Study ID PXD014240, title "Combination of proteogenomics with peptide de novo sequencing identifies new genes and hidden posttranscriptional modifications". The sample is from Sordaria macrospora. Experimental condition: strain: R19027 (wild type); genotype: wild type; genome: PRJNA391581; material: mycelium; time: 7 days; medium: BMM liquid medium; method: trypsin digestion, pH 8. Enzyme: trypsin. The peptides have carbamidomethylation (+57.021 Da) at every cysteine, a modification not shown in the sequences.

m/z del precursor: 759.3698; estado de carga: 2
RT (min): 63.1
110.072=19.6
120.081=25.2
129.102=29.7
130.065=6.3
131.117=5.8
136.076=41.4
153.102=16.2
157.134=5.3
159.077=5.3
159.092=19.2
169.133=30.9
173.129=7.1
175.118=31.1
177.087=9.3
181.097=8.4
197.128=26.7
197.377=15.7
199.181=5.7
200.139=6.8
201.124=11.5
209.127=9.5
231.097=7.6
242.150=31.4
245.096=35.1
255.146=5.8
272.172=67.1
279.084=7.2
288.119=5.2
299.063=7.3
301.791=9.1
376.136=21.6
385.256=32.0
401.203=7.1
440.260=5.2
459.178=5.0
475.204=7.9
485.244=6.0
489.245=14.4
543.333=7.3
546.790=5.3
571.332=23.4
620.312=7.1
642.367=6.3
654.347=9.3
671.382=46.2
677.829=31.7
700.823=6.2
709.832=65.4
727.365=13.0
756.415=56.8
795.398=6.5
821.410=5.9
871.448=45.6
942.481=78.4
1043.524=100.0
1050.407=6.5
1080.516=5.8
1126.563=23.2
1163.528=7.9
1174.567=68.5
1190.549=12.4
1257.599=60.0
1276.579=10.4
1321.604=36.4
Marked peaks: y1 +R at 175.118, y2 +P at 272.172, y3 +L at 385.256, y4 +W at 571.332, y5 +A at 642.367, y6 +N at 756.415, y7 +D at 871.448, y8 +A at 942.481, y9 +T at 1043.524, y10 +M at 1174.567, y11 +M(+15.99) at 1321.604, y12 2+ +P at 709.832, b2 +VP at 197.128, b4 +M(+15.99)M at 475.204, y2-NH3 at 255.146, y11-CH4SO at 1257.599, y12-CH4SO 2+ at 677.829, y12-H2O 2+ at 700.823, a2 at 169.133, precursor-CH4SO 2+ at 727.365, int(PM(+15.99)) at 245.096, int(M(+15.99)M) at 279.084, int(TAD) at 288.119, int(PM(+15.99)M) at 376.136, imm(W) at 159.092
Sequence: VPM(+15.99)MTADNAWLPR
Confidence in the match: 70%
Could also be: VPMM(+15.99)TADNAWLPR - 30%
From protein: Elongation factor 3 (SMACR_03040, A0A8S8ZNZ7)
Taxon: Sordaria macrospora